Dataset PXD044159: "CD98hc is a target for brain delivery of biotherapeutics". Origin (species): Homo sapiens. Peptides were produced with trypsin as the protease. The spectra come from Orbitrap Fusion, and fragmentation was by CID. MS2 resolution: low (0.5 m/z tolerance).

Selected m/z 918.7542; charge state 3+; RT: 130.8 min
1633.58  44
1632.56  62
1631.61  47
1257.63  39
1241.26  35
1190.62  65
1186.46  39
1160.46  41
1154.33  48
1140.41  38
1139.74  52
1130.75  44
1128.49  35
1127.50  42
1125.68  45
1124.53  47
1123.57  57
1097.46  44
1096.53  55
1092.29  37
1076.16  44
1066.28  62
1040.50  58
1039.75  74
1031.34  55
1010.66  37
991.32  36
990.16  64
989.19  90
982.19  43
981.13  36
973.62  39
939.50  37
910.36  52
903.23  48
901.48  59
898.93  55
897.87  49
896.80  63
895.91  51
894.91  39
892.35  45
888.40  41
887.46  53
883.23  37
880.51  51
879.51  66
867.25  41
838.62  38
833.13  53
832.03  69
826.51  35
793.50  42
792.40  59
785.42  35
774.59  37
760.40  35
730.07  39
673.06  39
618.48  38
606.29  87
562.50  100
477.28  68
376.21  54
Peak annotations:
376.21  y1
477.28  y2
606.29  y3
774.59  y11++
792.40  y4
832.03  y12++
879.51  y5
895.91  y13++
982.19  b17++
989.19  y14++
1039.75  y15++
1096.53  y16++
1123.57  y7
1124.53  y7 iso1
1139.74  b19++
1631.61  b14
Match: FGDEDLTWQDEHSAPFSWETK(+229.16) - 0.99
PTMs: a TMT 6/10/11-plex tag on K21
Chemical formula: C122[13C]4H173N28[15N]O41
Monoisotopic mass: 2753.2448 Da
Error: -1.5 ppm
Bond coverage: 12 of 20
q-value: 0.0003
Protein: Uncharacterized protein C1orf198 (C1orf198, Q9H425)
Residues: 108-128
Taxon: Homo sapiens
Observed mass: 2753.241 Da